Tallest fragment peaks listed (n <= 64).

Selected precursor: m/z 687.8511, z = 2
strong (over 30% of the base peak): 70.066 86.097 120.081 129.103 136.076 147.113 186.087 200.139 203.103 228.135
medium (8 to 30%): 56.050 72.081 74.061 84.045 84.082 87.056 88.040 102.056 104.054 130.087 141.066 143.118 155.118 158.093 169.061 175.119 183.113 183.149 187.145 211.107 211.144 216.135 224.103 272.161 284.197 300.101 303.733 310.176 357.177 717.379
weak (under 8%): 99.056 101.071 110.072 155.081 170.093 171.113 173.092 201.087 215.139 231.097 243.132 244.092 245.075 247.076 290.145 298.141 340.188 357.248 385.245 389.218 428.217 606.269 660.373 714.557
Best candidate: NLEAETGATVVDR (confidence 90%)
PTMs: none
Elemental formula: C56H95N17O23
Explained intensity: 35%
Bond coverage: 8 of 12
From protein: GTPase HflX (hflX, A0A3F3H2F8)
Residues whose order the peaks leave open: N1-L2, E5-T6, A8-V10
What each peak is: 175.119: y1, 290.145: y2, 389.218: y3, 660.373: y6, 717.379: y7, 228.135: b2, 357.177: b3, 428.217: b4, 158.093: y1-NH3, 211.107: b2-NH3, 87.056: a1, 200.139: a2, 272.161: internal ATV, 72.081: immonium V, 74.061: immonium T, 84.045: immonium E-H2O, 86.097: immonium L/I, 88.040: immonium D, 102.056: immonium E

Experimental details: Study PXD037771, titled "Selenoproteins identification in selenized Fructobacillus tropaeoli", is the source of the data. The sample material stems from Fructobacillus tropaeoli. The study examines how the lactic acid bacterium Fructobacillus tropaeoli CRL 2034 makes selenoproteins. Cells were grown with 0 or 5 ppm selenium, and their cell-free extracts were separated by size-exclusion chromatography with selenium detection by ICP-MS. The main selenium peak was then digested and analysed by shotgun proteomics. Recorded for this sample: strain: CRL 2034; material: cell-free extract; medium: MRSf; time: 24 h growth; extract: size-exclusion chromatography selenium peak fraction, trypsin digest. The protease here was trypsin. How were the spectra acquired? On Q Exactive HF, using HCD.